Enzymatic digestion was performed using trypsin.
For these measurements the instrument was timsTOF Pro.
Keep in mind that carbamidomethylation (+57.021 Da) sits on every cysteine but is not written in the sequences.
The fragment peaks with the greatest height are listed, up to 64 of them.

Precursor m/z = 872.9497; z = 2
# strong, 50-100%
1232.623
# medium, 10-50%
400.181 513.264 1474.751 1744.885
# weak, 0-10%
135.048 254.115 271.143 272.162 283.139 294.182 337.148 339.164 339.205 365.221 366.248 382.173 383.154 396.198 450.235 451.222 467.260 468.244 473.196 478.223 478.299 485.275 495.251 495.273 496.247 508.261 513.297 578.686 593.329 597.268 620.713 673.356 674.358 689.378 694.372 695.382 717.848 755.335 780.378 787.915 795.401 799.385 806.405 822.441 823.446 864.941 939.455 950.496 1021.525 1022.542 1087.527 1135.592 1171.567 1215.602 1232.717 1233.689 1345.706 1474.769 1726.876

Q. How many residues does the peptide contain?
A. Number of residues: 16.

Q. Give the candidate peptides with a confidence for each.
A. NGVELPNAQQTDLAFK 0.99

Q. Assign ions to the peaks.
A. 254.115 -> b3-NH3 | 271.143 -> b3 | 283.139 -> internal PNA | 294.182 -> y2 | 365.221 -> y3 | 382.173 -> b4-H2O | 383.154 -> b4-NH3 | 400.181 -> b4 | 473.196 -> internal QQTD | 478.299 -> y4 | 495.251 -> b5-H2O | 496.247 -> b5-NH3 | 513.264 -> b5 | 593.329 -> y5 | 673.356 -> y12++ | 694.372 -> y6 | 795.401 -> b8 | 822.441 -> y7 | 950.496 -> y8 | 1021.525 -> y9 | 1135.592 -> y10 | 1215.602 -> y11-NH3 | 1232.623 -> y11 | 1345.706 -> y12 | 1474.751 -> y13 | 1744.885 -> precursor

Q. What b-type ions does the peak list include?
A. b3, b4, b5 and b8.

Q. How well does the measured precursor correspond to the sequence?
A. Compared with the calculated m/z (872.9469), the error amounts to +3.3 ppm.

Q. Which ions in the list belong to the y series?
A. y2, y3, y4, y5, y6, y7, y8, y9, y10, y11, y12 and y13.

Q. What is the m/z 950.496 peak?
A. It is y8 at m/z 950.496: the last 8 residues (QQTDLAFK), charge 1+.